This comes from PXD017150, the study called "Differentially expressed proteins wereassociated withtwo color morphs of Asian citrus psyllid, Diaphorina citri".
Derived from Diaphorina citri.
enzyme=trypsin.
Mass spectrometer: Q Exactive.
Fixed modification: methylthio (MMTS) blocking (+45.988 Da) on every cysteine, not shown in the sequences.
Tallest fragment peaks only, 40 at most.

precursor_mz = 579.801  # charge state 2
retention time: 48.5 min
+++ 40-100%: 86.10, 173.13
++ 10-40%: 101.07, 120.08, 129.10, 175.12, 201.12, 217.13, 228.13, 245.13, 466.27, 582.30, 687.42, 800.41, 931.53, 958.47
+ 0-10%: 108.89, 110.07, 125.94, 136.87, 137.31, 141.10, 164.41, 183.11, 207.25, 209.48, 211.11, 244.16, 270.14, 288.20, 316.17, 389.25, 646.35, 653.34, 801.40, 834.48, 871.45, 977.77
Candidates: {"TVSAFAPFYR": "99%"}
Mods: none; Formula: C56H79N13O14; Bonds covered: 6 of 9; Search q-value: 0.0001; Protein's organism: Diaphorina citri; Observed mass: 1157.587 Da; Order not shown by the fragments: T1-V2, P7-Y9
Marked peaks: 173.13 is a(2) | 120.08 is F immonium | 958.47 is y(8) | 217.13 is int PF-CO | 201.12 is b(2) | 245.13 is int PF | 175.12 is y(1) | 582.30 is y(4) | 800.41 is y(6) | 183.11 is b(2)-H2O | 653.34 is y(5) | 871.45 is y(7) | 270.14 is b(3)-H2O | 316.17 is int FAP
Likely also present: LNPFAQVTIR, 2+, precursor 579.84. Ions: 228.13 is b(2) | 389.25 is y(3) | 687.42 is y(6) | 834.48 is y(7) | 931.53 is y(8)